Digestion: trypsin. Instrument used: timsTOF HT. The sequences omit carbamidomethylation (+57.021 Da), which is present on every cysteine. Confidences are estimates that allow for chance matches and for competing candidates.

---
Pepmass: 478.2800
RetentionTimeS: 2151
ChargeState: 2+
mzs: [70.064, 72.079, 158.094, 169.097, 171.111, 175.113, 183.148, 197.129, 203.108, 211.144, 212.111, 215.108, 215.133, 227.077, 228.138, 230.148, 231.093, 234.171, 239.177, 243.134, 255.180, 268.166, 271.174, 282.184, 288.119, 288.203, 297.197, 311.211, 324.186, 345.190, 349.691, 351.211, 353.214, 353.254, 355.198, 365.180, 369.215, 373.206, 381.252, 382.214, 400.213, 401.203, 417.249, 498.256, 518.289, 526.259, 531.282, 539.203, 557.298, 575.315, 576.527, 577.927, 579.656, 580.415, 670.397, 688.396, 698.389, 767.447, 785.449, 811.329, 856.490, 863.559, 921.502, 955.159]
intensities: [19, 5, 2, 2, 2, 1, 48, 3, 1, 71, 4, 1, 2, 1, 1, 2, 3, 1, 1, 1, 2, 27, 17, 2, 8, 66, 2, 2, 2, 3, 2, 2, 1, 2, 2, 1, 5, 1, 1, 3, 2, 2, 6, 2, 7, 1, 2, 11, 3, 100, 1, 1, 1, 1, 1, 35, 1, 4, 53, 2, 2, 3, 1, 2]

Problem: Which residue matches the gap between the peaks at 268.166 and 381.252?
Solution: The gap is 113.086, which matches leucine or isoleucine (L/I), residue mass 113.084.

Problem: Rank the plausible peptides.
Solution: VAPLGTELR [firm]

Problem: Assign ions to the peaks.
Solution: y5 at 575.315 | int. PL at 211.144 | y2 at 288.203 | y7 at 785.449 | int. PL-CO at 183.148 | y6 at 688.396 | b3 at 268.166 | immonium P at 70.064 | y2-NH3 at 271.174 | int. GTE at 288.119 | y4 at 518.289 | y3 at 417.249 | int. PLGT at 369.215 | immonium V at 72.079 | y7-H2O at 767.447 | y5-H2O at 557.298 | y8 at 856.490 | int. LGTE at 401.203 | y3-NH3 at 400.213 | int. PLGTE at 498.256 | b2 at 171.111 | int. AP at 169.097 | a4 at 353.254 | y1-NH3 at 158.094 | y6-H2O at 670.397 | int. EL at 243.134 | b4 at 381.252